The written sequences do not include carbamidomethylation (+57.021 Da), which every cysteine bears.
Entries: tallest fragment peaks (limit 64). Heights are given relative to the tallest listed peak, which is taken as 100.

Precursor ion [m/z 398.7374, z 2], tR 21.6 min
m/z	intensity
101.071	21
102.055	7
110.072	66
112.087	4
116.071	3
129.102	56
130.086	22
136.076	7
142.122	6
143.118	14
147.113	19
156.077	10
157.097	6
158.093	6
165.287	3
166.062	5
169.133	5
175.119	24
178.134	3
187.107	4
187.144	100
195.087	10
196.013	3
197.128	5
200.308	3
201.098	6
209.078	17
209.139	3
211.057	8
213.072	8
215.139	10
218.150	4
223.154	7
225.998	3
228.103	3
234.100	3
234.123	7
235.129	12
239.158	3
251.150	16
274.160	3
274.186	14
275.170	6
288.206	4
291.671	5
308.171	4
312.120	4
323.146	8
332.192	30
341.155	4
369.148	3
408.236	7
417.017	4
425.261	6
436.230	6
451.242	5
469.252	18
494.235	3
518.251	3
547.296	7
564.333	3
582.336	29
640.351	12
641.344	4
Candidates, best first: {"TLLHGGAK": "50%", "TILHGGAK": "50%"}
Measured neutral mass: 795.460 Da
Matched peaks (first sequence):
y1 +K	147.11
y2 +A	218.15
y3 +G	275.17
y4 +G	332.19
y5 +H	469.25
y5²⁺	235.13
y6 +L	582.34
y6²⁺	291.67
b2 +TL	215.14
y1-H2O	129.10
y1-NH3	130.09
b2-H2O	197.13
a2	187.14
int. HG	195.09
int. LH-CO	223.15
int. LH	251.15
int. LHG	308.17
int. HGGA	323.15
Imm-H	110.07

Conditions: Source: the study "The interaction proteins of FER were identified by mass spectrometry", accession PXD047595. This one is from Arabidopsis thaliana. Proteolysis was carried out with trypsin. Fragmentation: HCD; instrument: Q Exactive Plus.